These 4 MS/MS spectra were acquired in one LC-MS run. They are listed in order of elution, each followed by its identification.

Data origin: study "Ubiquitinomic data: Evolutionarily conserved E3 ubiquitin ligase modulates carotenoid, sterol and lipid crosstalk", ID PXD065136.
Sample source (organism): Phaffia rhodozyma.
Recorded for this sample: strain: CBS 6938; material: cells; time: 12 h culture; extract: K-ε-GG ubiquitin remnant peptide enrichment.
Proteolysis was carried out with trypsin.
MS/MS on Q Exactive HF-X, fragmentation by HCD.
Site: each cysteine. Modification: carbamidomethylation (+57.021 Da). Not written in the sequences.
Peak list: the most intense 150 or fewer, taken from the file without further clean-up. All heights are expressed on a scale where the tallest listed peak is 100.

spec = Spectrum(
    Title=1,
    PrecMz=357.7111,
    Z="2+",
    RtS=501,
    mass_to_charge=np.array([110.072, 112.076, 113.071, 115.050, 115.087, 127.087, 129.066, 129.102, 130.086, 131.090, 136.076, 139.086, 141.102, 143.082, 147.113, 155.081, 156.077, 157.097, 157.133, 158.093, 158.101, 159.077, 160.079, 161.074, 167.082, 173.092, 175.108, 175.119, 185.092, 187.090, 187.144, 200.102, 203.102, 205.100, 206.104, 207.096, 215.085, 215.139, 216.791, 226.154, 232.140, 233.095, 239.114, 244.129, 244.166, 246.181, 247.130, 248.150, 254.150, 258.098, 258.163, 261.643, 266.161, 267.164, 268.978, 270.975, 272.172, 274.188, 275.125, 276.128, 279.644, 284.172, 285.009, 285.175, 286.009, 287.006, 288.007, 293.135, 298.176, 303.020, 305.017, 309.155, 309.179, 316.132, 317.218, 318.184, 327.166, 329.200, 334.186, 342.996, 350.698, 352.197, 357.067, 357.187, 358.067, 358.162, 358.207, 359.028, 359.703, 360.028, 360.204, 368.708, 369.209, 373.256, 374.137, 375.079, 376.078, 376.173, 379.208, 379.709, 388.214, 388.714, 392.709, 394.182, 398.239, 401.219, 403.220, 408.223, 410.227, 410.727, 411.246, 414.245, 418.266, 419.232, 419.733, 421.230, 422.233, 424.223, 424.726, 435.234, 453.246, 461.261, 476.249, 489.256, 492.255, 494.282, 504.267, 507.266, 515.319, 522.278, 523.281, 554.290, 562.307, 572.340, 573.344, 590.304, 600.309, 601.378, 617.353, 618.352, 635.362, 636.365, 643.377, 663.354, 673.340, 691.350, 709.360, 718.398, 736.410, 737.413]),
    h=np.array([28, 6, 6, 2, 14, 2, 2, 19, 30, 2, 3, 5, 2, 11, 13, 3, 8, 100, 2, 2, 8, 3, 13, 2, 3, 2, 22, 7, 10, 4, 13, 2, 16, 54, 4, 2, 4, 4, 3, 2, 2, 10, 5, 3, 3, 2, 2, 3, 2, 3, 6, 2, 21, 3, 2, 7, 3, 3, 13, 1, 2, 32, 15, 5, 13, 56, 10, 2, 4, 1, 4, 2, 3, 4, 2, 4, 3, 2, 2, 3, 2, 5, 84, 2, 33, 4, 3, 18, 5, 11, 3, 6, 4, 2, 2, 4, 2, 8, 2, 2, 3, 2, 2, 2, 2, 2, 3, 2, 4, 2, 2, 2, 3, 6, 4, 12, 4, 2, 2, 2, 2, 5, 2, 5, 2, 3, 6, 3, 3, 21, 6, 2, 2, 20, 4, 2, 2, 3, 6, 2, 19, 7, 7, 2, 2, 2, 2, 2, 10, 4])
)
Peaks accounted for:
| m/z | ion |
|---|---|
| 147.113 | y(1) |
| 246.181 | y(2) |
| 317.218 | y(3) |
| 418.266 | y(4) |
| 515.319 | y(5) |
| 258.163 | y(5)++ |
| 572.340 | y(6) |
| 643.377 | y(7) |
| 143.082 | b(2) |
| 200.102 | b(3) |
| 129.102 | y(1)-H2O |
| 130.086 | y(1)-NH3 |
| 115.087 | a(2) |
| 131.090 | y(1)-NH3 isotope |
| 573.344 | y(6) isotope |
Best match: AAGPTAVK, strong
Share of listed intensity explained: 12%
Bonds covered: 7 of 7
From protein: Ribosomal protein (A0A0F7SLH7)
Measured neutral mass: 713.408 Da

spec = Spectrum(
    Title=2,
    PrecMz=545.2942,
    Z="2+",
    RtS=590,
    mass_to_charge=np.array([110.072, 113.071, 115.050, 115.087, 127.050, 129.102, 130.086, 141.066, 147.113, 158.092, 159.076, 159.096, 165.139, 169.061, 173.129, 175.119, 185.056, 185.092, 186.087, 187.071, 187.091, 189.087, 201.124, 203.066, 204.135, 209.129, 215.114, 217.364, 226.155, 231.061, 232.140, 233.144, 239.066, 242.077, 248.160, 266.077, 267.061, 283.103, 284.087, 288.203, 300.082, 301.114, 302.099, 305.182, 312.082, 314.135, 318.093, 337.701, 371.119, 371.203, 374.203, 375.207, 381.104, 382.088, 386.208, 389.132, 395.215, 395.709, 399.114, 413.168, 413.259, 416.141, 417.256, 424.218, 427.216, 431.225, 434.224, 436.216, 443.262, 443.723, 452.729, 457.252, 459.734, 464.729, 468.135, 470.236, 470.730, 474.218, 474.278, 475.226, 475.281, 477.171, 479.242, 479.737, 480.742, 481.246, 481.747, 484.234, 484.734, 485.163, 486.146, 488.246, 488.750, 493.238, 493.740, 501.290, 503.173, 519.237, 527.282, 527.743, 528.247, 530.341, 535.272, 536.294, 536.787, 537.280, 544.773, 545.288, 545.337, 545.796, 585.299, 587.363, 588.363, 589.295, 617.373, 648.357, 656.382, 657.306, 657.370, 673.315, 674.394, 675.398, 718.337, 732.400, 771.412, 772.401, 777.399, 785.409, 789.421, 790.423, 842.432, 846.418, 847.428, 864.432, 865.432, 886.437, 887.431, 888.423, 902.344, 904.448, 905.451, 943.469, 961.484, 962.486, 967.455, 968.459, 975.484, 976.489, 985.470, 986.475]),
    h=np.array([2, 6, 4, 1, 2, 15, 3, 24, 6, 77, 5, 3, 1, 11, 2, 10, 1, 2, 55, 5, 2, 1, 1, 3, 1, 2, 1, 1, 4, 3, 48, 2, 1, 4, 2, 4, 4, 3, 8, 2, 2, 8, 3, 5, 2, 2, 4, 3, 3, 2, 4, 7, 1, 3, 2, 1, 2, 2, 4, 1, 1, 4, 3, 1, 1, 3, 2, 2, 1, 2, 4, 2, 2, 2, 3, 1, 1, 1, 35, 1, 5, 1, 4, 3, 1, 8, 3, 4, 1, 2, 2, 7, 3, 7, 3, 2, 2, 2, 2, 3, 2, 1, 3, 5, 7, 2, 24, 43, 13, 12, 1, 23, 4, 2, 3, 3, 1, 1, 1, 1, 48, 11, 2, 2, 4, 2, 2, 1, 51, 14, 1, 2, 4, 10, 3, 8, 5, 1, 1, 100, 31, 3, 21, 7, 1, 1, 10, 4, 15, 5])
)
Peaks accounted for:
| m/z | ion |
|---|---|
| 147.113 | y(1) |
| 248.160 | y(2) |
| 305.182 | y(3) |
| 434.224 | y(4) |
| 535.272 | y(5) |
| 648.357 | y(6) |
| 777.399 | y(7) |
| 864.432 | y(8) |
| 961.484 | y(9) |
| 481.246 | y(9)++ |
| 226.155 | b(2) |
| 785.409 | b(7) |
| 842.432 | b(8) |
| 943.469 | b(9) |
| 129.102 | y(1)-H2O |
| 130.086 | y(1)-NH3 |
| 846.418 | y(8)-H2O |
| 209.129 | b(2)-NH3 |
| 424.218 | b(4)-H2O |
| 481.747 | y(9)++ isotope |
| 865.432 | y(8) isotope |
| 962.486 | y(9) isotope |
Best match: KPSELTEGTK, strong
Share of listed intensity explained: 10%
Bonds covered: 9 of 9
From protein: Probable phosphate transport protein mir1 (A0A0F7SRC9)
Measured neutral mass: 1088.574 Da

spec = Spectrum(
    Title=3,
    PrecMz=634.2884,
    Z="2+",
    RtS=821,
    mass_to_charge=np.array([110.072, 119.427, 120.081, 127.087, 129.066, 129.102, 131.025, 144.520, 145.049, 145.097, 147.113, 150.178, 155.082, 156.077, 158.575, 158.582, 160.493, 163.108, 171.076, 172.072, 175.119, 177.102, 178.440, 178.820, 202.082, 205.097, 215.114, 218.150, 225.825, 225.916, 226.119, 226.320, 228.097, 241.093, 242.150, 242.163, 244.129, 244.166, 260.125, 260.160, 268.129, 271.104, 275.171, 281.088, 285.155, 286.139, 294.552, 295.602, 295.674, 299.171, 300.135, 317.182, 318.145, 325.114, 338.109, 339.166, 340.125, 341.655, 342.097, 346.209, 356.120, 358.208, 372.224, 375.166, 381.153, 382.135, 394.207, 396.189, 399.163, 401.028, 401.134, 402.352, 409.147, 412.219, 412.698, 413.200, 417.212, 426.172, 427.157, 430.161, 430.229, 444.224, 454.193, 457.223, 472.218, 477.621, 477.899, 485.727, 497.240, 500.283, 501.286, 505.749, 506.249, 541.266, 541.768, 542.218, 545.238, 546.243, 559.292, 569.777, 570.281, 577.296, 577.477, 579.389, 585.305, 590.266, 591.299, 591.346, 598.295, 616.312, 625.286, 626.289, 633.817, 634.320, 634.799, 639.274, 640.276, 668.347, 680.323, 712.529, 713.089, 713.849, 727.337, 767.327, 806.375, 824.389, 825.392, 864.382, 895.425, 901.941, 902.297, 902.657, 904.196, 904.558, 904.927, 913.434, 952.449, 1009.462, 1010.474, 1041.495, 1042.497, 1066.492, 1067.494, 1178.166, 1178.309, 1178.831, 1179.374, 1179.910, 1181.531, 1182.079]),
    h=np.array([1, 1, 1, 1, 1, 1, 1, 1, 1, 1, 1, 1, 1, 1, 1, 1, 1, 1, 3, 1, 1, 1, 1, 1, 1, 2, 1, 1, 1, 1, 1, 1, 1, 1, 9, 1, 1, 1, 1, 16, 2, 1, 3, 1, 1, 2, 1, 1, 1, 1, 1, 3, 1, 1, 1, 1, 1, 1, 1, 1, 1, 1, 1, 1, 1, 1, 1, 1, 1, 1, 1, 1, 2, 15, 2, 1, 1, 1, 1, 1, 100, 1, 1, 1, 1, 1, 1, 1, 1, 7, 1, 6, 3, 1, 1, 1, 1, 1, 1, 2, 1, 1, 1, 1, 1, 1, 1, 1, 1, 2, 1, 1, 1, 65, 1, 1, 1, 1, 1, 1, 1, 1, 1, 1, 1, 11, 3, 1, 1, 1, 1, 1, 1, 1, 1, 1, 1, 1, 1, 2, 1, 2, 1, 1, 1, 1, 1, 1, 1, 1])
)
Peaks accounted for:
| m/z | ion |
|---|---|
| 175.119 | y(1) |
| 626.289 | y(5) |
| 727.337 | y(6) |
| 824.389 | y(7) |
| 412.698 | y(7)++ |
| 895.425 | y(8) |
| 952.449 | y(9) |
| 1009.462 | y(10) |
| 1066.492 | y(11) |
| 202.082 | b(2) |
| 806.375 | y(7)-H2O |
| 241.093 | b(3)-H2O |
| 356.120 | b(5)-NH3 |
| 426.172 | b(6)-H2O |
| 427.157 | b(6)-NH3 |
| 625.286 | parent-H2O++ |
| 413.200 | y(7)++ isotope |
| 825.392 | y(7) isotope |
| 1010.474 | y(10) isotope |
| 1067.494 | y(11) isotope |
Best match: SNGGGAPTSNYSR, strong
Share of listed intensity explained: 9%
Bonds covered: 8 of 12
From protein: peptidylprolyl isomerase (A0A0F7SW17)
Measured neutral mass: 1266.562 Da

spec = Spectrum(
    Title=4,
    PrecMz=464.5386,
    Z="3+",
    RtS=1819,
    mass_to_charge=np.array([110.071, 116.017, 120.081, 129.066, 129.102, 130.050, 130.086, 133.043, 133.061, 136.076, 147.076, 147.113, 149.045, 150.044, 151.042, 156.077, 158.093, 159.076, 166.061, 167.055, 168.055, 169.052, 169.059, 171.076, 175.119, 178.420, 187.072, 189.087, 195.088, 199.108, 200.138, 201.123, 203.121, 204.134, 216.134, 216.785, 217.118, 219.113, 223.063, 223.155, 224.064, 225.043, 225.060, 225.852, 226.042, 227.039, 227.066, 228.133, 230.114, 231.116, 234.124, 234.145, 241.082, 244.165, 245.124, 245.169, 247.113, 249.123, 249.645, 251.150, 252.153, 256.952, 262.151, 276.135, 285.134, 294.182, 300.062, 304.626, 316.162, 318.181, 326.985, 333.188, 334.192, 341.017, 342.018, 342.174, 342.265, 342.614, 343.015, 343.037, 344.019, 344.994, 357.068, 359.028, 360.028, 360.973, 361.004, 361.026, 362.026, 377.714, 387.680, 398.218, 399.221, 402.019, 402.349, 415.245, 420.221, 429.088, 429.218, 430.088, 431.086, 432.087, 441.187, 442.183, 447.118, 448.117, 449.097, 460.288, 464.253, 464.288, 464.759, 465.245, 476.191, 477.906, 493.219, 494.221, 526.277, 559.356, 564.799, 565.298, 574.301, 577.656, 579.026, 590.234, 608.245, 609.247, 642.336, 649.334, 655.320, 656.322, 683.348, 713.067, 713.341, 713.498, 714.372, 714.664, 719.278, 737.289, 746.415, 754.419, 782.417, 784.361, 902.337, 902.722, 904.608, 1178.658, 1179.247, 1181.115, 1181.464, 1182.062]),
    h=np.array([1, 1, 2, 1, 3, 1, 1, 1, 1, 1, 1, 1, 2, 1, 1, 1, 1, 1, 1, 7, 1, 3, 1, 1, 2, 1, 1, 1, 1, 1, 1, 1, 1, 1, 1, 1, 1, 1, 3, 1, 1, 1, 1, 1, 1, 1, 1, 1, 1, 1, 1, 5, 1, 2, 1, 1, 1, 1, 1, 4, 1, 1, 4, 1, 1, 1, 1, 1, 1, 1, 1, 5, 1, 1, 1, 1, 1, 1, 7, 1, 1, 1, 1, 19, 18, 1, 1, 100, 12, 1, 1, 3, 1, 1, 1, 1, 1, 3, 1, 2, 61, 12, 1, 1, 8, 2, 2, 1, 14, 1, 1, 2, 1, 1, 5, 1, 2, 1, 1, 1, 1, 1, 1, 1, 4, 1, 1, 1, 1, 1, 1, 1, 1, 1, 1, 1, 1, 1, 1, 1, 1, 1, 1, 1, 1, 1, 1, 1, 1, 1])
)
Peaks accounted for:
| m/z | ion |
|---|---|
| 175.119 | y(1) |
| 262.151 | y(2) |
| 333.188 | y(3) |
| 493.219 | y(4) |
| 247.113 | y(4)++ |
| 608.245 | y(5) |
| 304.626 | y(5)++ |
| 737.289 | y(6) |
| 251.150 | b(2) |
| 398.218 | b(3) |
| 526.277 | b(4) |
| 655.320 | b(5) |
| 784.361 | b(6) |
| 158.093 | y(1)-NH3 |
| 245.124 | y(2)-NH3 |
| 316.162 | y(3)-NH3 |
| 476.191 | y(4)-NH3 |
| 590.234 | y(5)-H2O |
| 719.278 | y(6)-H2O |
| 223.155 | a(2) |
| 110.071 | imm H |
| 120.081 | imm F |
| 133.043 | imm C(cam) |
| 252.153 | b(2) isotope |
| 334.192 | y(3) isotope |
| 399.221 | b(3) isotope |
| 494.221 | y(4) isotope |
| 609.247 | y(5) isotope |
| 656.322 | b(5) isotope |
Best match: LHFQEEDCASR, strong
Share of listed intensity explained: 12%
Bonds covered: 9 of 10
From protein: Uncharacterized protein (A0A0F7SS99)
Measured neutral mass: 1390.594 Da